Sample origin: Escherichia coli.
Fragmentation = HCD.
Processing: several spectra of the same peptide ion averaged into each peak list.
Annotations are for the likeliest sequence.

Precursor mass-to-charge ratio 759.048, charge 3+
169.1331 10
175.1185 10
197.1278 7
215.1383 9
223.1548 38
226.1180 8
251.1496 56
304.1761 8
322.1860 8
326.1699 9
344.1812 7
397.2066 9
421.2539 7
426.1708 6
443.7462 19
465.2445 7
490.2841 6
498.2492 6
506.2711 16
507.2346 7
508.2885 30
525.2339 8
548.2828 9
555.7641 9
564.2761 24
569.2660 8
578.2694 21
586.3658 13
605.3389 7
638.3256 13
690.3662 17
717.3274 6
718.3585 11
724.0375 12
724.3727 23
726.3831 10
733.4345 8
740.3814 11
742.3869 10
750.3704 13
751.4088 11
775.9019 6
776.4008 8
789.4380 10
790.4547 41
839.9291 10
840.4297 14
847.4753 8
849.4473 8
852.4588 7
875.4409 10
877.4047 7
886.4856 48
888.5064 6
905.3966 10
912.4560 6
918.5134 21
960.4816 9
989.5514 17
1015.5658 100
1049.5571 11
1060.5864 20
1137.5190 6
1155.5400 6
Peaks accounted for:
ion	m/z
y1 +R	175.1185
y5	586.3658
y6 +F	733.4345
y7 +G	790.4547
y8 +Q	918.5134
y9 +P	1015.5658
b2 +HL	251.1496
b3 +A	322.1860
b4 +V	421.2539
b5 +S	508.2885
b7 +SF	742.3869
b3-18	304.1761
b7-18	724.3727
a2	223.1548
int PQ	226.1180
First choice: HLAVSSFSM(+57.02)ENPQGFGLLQR
Confidence in the match: 0.80
Also possible: HLAVSSFSME(+57.02)NPQGFGLLQR, probability 0.15
The doubt is over which residue is modified.
From protein: Glucans biosynthesis protein G (mdoG, P33136) | Protein positions: 296-315 | Taxon: Escherichia coli